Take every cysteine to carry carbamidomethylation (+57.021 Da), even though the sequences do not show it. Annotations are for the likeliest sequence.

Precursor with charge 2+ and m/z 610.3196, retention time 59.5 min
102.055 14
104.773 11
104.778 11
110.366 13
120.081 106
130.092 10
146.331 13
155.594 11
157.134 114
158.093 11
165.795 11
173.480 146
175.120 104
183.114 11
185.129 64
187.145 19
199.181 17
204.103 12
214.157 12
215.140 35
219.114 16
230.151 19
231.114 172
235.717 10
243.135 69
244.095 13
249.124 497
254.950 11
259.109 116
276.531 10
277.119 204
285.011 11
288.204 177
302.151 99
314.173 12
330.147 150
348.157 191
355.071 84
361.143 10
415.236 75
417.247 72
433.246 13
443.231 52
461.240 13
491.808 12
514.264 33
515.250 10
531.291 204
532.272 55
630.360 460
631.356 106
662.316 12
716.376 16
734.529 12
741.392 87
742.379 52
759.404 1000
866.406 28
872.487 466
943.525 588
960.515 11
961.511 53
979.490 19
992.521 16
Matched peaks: 102.06 [a1]; 120.08 [imm F]; 157.13 [internal AI-CO]; 158.09 [y1-NH3]; 175.12 [y1]; 185.13 [internal AI]; 215.14 [internal IE-CO]; 219.11 [internal FA]; 243.14 [internal IE]; 244.10 [internal NE]; 249.12 [a2]; 259.11 [b2-H2O]; 277.12 [b2]; 288.20 [y2]; 314.17 [internal AIE]; 330.15 [b3-H2O]; 348.16 [b3]; 417.25 [y3]; 433.25 [a4]; 443.23 [b4-H2O]; 461.24 [b4]; 514.26 [y4-NH3]; 531.29 [y4]; 630.36 [y5]; 741.39 [y6-H2O]; 742.38 [y6-NH3]; 759.40 [y6]; 872.49 [y7]; 943.53 [y8]
Possible sequences: {"EFAIEVNEIR": "99%"}
Formula: C54H86N14O18 | Precursor error: +0.2 ppm | Backbone bonds with an ion: 8 of 9 | From protein: Small ribosomal subunit protein uS3 (rpsC, Q72CH4) | Neutral mass: 1218.625 Da | Order taken from the database: E1-F2

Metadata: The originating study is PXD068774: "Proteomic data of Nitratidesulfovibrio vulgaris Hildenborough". Organism(s): Nitratidesulfovibrio vulgaris str. Hildenborough. Sample conditions: strain: Hildenborough DSM 644; material: whole cell pellet; treatment: no sulfamethoxazole; dose: 0 µM; medium: hydrogen, acetate, sulfate; time: day 31, late stationary phase; extract: tryptic digest of crude extract. Protein cleavage by trypsin. Fragment spectra were generated by HCD and measured on Orbitrap Fusion.